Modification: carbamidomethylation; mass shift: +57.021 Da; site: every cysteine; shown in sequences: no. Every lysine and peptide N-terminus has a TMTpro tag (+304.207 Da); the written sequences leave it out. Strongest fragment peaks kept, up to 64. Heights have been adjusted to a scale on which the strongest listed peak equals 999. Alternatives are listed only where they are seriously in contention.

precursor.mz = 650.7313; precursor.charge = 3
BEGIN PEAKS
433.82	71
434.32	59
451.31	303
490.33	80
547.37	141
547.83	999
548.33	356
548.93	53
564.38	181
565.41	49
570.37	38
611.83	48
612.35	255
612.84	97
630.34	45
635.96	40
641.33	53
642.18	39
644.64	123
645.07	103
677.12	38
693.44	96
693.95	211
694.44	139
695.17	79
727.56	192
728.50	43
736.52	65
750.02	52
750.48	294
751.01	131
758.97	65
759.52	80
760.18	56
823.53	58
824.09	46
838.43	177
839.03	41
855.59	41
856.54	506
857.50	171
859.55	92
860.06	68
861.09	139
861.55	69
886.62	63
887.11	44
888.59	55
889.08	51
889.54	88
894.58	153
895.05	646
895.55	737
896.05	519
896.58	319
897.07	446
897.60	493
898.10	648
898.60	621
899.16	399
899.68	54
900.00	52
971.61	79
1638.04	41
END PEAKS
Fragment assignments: y1 +K (451.31); y2 +I (564.38); y3 +Y (727.56); y4 +E (856.54); y5 +D (971.61); y7^2 +KL (758.97); b2^2 +EK (433.82); b3^2 +L (490.33); b4^2 +D (547.83); b5^2 +E (612.35); b6^2 +Y (693.95); y2-17 (547.37); a2 or y4-18 (838.43); prec-18^3 (644.64); y2 isotope (565.41); y3 isotope (728.50); y4 isotope (857.50)
Interpretation: EKLDEYIK - 99%
Calculated mass: 1949.1655 Da
Error: +3.4 ppm
Explained intensity: 31%
Neutral mass: 1949.172 Da
Order taken from the database: none

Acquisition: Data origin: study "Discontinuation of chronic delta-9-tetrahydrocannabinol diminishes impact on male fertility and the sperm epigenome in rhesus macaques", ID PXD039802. Derived from Macaca mulatta. Conditions of this sample: run type: fraction series; material: seminal fluid; mixed conditions: pre-THC, moderate THC, heavy THC and post-discontinuation samples plus pooled reference. Cleavage enzyme: trypsin. What were the spectra measured on? Orbitrap Fusion. Fragment masses are of low resolution, good to about 0.5 m/z.